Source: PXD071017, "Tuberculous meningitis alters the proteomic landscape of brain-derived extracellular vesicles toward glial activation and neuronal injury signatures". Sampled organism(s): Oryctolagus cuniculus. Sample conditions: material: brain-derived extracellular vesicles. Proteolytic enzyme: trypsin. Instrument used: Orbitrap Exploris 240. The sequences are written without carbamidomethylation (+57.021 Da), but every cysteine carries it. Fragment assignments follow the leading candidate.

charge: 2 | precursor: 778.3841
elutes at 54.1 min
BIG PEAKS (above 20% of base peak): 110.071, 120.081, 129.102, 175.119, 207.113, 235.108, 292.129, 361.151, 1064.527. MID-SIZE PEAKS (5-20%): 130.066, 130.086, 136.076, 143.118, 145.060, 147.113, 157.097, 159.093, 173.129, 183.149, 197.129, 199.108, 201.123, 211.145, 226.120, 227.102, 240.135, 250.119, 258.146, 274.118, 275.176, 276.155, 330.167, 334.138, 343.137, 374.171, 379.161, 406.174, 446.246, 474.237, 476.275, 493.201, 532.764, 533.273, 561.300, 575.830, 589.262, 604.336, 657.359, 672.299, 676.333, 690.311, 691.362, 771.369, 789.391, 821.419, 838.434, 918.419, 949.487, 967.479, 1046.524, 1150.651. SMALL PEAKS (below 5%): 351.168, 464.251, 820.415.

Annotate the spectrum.
147.113: y1 | 276.155: y2 | 476.275: y4 | 604.336: y6 | 691.362: y7 | 838.434: y8 | 967.479: y9 | 1064.527: y10 | 532.764: y10++ | 235.108: b2 | 292.129: b3 | 379.161: b4 | 129.102: y1-H2O | 130.086: y1-NH3 | 258.146: y2-H2O | 820.415: y8-H2O | 1046.524: y10-H2O | 274.118: b3-H2O | 361.151: b4-H2O | 474.237: b5-H2O | 207.113: a2 | 351.168: a4 | 145.060: internal GS | 173.129: internal SI-CO | 183.149: internal IP-CO | 199.108: internal PE-CO | 201.123: internal SI | 211.145: internal IP | 227.102: internal PE | 330.167: internal TVE | 374.171: internal PEF | 589.262: internal PEFSGA | 120.081: imm F

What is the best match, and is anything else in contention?
SFGSIPEFSGATVEK, 99%

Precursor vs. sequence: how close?
Expected m/z 778.3856; deviation -1.9 ppm.

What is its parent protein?
Lambda-crystallin (CRYL1, P14755), residues 265 to 279.

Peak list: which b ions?
b2, b3 and b4.

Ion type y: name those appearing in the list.
y1, y2, y4, y6, y7, y8, y9 and y10.